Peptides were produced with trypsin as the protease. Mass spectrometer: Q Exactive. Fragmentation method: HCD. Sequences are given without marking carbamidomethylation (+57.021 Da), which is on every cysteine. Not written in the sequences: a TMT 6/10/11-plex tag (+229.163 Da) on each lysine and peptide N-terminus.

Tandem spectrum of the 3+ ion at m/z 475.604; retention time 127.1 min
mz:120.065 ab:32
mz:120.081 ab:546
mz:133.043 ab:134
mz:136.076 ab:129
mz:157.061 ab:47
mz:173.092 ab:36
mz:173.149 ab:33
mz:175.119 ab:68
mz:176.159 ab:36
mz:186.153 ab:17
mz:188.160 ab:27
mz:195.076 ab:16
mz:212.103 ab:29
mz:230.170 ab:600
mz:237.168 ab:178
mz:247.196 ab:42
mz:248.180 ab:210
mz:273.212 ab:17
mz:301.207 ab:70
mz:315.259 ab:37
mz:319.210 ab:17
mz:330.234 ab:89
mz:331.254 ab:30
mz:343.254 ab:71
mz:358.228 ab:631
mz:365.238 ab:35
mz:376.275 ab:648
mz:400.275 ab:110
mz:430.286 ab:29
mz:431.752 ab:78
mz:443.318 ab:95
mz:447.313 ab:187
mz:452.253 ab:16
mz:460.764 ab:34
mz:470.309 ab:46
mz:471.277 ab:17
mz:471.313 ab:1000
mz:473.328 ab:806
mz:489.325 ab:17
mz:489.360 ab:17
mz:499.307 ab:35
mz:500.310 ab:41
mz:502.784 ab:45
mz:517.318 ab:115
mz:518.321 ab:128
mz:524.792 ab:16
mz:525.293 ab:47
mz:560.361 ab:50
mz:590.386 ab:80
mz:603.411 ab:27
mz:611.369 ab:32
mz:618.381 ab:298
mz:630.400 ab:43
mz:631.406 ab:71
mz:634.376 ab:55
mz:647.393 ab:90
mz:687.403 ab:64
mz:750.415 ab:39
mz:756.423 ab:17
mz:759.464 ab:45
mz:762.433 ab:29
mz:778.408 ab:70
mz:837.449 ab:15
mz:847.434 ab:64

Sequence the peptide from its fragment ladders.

Since the precursor at m/z 475.604 has charge 3+, its neutral mass is 1423.790 Da.

Series: y; read from: C-terminus; start: water plus a proton (19.018):
y1 376.275: +357.257 = K(+229.16)
y2 473.328: +97.053 = P
y3 560.361: +87.033 = S
y4 647.393: +87.032 = S
From the last y ion to the intact peptide (MH+): 777.40 = an unread stretch

b series, N-terminal end first, starting from the mass of a proton (1.007):
b1 358.228: +357.221 = Q with the terminal +229.16
b2 471.313: +113.085 = L/I
b3 618.381: +147.068 = F
b4 778.408: +160.027 = C(+57.02)

The matched peptide is QLFCSSPK, calculated mass 1423.790 Da. Caveat: nothing in these steps tells L from I.

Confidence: firm
Matched peaks: 120.081 -> F immonium, 133.043 -> C(cam) immonium, 230.170 -> tag ion, 237.168 -> y2++, 330.234 -> a1, 358.228 -> b1, 376.275 -> y1, 443.318 -> a2, 471.313 -> b2, 473.328 -> y2, 560.361 -> y3, 590.386 -> a3, 618.381 -> b3, 647.393 -> y4, 750.415 -> a4, 778.408 -> b4, 847.434 -> b5-H2O